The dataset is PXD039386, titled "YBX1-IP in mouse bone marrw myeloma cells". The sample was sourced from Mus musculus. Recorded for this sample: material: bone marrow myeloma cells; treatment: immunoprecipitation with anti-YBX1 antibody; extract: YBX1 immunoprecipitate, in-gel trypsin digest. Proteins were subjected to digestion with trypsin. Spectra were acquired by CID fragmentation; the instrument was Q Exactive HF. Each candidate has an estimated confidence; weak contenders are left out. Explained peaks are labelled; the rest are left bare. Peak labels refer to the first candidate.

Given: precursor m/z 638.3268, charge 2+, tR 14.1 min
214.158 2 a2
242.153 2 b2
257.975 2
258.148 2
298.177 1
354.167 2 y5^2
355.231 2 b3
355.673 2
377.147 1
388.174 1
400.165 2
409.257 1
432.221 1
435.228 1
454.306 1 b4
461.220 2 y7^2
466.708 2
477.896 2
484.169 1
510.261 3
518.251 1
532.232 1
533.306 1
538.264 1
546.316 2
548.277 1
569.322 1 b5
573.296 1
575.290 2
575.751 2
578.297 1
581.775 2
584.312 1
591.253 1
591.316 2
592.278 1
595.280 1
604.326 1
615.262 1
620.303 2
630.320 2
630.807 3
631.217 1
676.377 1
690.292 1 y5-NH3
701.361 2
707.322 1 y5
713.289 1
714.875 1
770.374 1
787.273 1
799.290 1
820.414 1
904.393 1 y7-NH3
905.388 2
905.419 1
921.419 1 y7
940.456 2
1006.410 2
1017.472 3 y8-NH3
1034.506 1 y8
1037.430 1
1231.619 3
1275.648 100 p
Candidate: [Carbamidomethyl]-ALIVDESC[Carbamidomethyl]RR (tentative)
Precursor neutral mass: 1274.639 Da